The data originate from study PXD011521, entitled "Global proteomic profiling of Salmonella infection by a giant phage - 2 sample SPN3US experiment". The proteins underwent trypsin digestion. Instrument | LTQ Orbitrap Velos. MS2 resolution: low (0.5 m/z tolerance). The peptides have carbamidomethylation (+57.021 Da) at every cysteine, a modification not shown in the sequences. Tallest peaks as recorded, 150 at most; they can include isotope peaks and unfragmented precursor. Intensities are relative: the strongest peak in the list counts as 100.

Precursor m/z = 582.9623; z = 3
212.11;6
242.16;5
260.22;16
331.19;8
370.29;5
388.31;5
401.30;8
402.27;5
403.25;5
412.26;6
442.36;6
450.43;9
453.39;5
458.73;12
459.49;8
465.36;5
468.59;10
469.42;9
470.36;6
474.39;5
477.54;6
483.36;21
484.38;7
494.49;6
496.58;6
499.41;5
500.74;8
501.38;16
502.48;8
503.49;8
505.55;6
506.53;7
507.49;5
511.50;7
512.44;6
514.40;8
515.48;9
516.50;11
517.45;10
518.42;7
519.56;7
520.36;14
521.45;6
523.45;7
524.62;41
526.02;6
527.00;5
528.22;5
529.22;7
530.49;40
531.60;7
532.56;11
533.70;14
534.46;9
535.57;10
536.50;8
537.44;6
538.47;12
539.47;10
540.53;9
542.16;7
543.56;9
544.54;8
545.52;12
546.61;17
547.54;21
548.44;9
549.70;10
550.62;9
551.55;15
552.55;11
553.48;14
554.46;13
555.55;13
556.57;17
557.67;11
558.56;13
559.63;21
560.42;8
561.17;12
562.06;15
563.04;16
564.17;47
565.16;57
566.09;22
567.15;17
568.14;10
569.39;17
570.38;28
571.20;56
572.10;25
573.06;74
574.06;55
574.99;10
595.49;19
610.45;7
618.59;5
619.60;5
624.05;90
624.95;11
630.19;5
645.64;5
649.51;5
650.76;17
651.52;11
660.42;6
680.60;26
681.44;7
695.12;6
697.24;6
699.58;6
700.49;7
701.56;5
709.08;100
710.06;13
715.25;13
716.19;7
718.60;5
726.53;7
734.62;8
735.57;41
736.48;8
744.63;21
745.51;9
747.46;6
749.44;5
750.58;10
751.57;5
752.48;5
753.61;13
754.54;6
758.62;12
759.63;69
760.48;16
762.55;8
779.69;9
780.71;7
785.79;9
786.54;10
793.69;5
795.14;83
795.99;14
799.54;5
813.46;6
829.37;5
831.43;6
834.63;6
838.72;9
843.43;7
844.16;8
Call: ASATGLGGTDQKIDGDLK - 0.99
Mods: none
Theoretical neutral mass: 1745.8796 Da
Precursor error: -8.3 ppm
Explained intensity: 27%
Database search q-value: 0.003
Observed mass: 1745.865 Da
Peak labels: 260.22 y2, 331.19 b4, 388.31 b5, 501.38 b6, 516.50 y9^2, 530.49 y16^3, 595.49 y11^2, 624.05 y12^2, 660.42 y6, 680.60 y13^2, 709.08 y14^2, 735.57 b16-H2O^2, 744.63 b16^2, 759.63 y15^2, 795.14 y16^2, 831.43 b10, 838.72 y17^2